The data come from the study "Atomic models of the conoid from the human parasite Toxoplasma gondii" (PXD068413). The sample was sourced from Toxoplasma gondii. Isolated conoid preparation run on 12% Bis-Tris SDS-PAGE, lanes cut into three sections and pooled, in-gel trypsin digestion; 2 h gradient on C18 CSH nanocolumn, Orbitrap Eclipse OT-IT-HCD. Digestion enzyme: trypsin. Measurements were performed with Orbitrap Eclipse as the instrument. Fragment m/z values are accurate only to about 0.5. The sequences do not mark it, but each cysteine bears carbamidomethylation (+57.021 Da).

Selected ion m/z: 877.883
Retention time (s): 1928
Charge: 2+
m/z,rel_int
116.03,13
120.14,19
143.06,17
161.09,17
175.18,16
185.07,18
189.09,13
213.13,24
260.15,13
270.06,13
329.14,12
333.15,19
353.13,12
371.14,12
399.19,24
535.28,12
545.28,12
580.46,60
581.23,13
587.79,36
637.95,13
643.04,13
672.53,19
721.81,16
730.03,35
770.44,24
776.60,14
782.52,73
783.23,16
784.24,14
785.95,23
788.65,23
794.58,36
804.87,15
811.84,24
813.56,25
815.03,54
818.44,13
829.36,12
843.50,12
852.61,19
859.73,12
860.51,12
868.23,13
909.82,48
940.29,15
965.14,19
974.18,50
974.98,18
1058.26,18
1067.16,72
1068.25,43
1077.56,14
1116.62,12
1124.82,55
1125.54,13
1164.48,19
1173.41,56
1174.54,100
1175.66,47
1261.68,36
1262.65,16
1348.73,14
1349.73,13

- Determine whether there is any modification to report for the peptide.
  No, none to report.

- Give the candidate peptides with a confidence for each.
  GSDFSSPSLNNNSDASR
Posterior probability: 99%

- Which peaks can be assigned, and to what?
  Imm-F 120.14
y1 175.18
b3 260.15
y3 333.15
y5 535.28
y11^2 587.79
y10 1077.56
y11 1174.54
y11+i 1175.66
y12 1261.68
y12+i 1262.65
y13 1348.73
y13+i 1349.73

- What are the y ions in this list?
  y1, y3, y5, y10, y11, y12 and y13.